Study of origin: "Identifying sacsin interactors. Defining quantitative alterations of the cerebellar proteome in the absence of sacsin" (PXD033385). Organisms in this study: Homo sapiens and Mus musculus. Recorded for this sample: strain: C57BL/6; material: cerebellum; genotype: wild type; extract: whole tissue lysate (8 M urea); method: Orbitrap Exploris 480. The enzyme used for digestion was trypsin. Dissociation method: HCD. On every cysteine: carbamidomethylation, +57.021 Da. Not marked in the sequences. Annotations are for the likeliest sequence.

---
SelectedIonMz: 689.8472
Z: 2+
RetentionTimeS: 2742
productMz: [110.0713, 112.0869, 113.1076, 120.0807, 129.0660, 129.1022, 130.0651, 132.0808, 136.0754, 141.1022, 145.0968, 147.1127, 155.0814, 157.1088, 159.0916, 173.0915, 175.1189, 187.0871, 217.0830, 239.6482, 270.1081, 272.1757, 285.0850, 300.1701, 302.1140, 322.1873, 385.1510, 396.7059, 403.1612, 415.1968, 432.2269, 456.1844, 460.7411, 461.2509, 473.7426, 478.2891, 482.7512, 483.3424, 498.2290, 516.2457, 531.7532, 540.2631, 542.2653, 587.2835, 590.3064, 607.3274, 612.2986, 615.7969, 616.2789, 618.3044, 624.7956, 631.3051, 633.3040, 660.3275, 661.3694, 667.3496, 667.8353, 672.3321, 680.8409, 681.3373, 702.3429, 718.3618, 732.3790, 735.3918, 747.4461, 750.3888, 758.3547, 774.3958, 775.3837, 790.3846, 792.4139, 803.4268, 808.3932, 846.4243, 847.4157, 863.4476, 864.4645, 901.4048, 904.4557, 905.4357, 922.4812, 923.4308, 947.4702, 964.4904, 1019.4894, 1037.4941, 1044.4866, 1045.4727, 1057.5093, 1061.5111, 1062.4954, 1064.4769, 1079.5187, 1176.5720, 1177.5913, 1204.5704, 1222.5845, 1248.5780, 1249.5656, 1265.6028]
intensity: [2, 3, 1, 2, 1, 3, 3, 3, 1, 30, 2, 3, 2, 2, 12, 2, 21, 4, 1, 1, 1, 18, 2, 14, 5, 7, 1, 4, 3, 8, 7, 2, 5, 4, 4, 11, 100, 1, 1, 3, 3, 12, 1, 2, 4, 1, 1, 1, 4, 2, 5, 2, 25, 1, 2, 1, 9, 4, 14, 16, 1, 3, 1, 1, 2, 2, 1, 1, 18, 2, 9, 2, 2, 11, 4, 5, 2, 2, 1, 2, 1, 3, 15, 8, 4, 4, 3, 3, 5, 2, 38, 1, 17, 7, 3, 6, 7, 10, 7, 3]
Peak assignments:
112.0869 imm R-NH3
120.0807 imm F
129.0660 AG internal
145.0968 TA-CO internal
155.0814 TA-H2O internal
157.1088 y1-H2O
159.0916 imm W
173.0915 TA internal
175.1189 y1
217.0830 DT internal
272.1757 a2
300.1701 b2
302.1140 WD internal
322.1873 y2
385.1510 WDT-H2O internal
396.7059 y6^2
403.1612 WDT internal
415.1968 b3
432.2269 y7^2
473.7426 y8-H2O^2
478.2891 y3
482.7512 y8^2
498.2290 b4-H2O
516.2457 b4
531.7532 y9-NH3^2
540.2631 y9^2
587.2835 b5
590.3064 y4-NH3
607.3274 y4
624.7956 y10-NH3^2
633.3040 y10^2
680.8409 p-H2O^2
681.3373 p-NH3^2
718.3618 y5-NH3
735.3918 y5
774.3958 y6-H2O
775.3837 y6-NH3
792.4139 y6
846.4243 y7-NH3
863.4476 y7
901.4048 b8
947.4702 y8-NH3
964.4904 y8
1057.5093 b9
1061.5111 y9-H2O
1062.4954 y9-NH3
1079.5187 y9
1176.5720 a10
1204.5704 b10
1248.5780 y10-NH3
1265.6028 y10
Peptide candidates: {"IWDTAGQERFR": "65%", "LWDTAGQERFR": "30%"}
Observed mass: 1377.680 Da